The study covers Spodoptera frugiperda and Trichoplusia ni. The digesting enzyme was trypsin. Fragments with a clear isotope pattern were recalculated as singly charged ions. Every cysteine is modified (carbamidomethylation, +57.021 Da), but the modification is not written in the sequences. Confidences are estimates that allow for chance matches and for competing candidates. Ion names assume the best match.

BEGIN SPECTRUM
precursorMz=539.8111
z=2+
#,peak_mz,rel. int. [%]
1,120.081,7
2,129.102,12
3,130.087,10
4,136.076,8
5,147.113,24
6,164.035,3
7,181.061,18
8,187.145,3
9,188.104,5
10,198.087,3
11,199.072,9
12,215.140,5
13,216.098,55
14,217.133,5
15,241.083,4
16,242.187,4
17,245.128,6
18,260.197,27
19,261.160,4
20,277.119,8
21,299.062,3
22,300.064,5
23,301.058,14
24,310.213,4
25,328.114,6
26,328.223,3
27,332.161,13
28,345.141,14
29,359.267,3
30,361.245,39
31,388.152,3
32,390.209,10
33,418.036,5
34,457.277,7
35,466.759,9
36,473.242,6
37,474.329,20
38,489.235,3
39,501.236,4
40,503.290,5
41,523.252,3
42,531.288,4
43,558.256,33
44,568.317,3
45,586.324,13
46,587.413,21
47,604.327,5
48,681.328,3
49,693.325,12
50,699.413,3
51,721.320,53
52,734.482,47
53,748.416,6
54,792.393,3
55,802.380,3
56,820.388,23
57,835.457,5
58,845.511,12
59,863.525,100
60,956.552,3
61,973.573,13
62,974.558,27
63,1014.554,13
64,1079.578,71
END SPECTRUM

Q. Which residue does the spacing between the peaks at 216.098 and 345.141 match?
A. A residue mass of 129.043, that of glutamate (E), matches the observed gap of 129.043.

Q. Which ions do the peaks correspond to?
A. {"147.11": "y1 +K", "260.20": "y2 +L", "361.25": "y3 +T", "474.33": "y4 +I", "587.41": "y5 +L", "734.48": "y6 +F", "863.53": "y7 +E", "216.10": "b2 +SQ", "345.14": "b3 +E", "129.10": "y1-18", "130.09": "y1-17", "242.19": "y2-18", "845.51": "y7-18", "973.57": "y8-18", "974.56": "y8-17", "198.09": "b2-18", "199.07": "b2-17", "328.11": "b3-17", "188.10": "a2", "187.15": "int(IT-28)", "215.14": "int(IT)", "261.16": "int(FL)", "277.12": "int(EF)", "310.21": "int(LIT-18)", "328.22": "int(LIT)", "503.29": "int(EFLI)", "120.08": "imm F"}

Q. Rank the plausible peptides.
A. SQEFLITLK
P(correct): 0.99

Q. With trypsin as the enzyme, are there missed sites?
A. Zero missed sites.